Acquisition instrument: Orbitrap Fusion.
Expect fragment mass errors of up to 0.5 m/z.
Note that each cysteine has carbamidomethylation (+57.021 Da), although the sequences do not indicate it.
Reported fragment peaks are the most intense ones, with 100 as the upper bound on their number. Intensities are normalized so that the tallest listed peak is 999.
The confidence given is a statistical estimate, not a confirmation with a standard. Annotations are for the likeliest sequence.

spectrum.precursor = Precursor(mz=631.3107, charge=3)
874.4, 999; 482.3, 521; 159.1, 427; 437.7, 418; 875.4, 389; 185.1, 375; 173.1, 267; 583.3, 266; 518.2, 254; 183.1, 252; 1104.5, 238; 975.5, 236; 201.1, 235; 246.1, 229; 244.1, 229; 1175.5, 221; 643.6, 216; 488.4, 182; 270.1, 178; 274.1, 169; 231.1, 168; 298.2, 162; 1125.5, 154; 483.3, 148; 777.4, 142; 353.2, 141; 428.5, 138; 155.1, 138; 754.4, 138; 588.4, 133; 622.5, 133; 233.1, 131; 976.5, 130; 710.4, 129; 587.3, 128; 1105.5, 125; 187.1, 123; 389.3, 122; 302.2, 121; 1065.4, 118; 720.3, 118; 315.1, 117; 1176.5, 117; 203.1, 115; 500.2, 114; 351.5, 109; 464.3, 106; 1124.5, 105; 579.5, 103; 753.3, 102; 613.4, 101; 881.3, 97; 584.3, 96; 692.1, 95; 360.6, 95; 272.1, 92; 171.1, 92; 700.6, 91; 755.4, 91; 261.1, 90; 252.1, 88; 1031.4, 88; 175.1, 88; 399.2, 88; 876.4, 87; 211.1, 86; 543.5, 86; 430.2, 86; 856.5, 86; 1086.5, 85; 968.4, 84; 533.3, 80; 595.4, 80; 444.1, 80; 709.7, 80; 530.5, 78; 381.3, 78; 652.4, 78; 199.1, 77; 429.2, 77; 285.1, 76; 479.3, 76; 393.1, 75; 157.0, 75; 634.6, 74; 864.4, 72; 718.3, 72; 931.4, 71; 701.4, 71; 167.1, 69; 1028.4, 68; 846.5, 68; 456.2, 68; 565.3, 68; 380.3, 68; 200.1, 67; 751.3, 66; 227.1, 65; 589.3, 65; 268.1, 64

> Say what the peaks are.
185.1 [y1 +R[Label:13C(6)15N(4)]]; 298.2 [y2 +L]; 482.3 [y4 +PS]; 583.3 [y5 +T]; 720.3 [y6 +H]; 777.4 [y7 +G]; 389.3 [y7++]; 874.4 [y8 +P]; 437.7 [y8++]; 975.5 [y9 +T]; 488.4 [y9++]; 1104.5 [y10 +E]; 1175.5 [y11 +A]; 588.4 [y11++]; 652.4 [y12++ +Q]; 846.5 [y15++ +SWD]; 201.1 [b2 +LS]; 754.4 [b14++]; 167.1 [y1-H2O]; 464.3 [y4-H2O]; 565.3 [y5-H2O]; 479.3 [y9-H2O++]; 183.1 [b2-H2O]; 270.1 [b3-H2O]; 456.2 [b4-H2O]; 173.1 [a2]; 159.1 [imm. W]; 483.3 [y4 iso1]; 584.3 [y5 iso1]; 875.4 [y8 iso1]; 976.5 [y9 iso1]; 1105.5 [y10 iso1]; 1176.5 [y11 iso1]

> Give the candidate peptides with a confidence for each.
LSSWDQAETPGHTPSLR[Label:13C(6)15N(4)]
Estimated confidence: secure

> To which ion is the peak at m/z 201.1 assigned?
mz=201.1; ion=b2; description=the first 2 residues (LS), charge 1+

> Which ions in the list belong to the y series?
y1, y2, y4, y5, y6, y7, y8, y9, y10, y11, y12 and y15.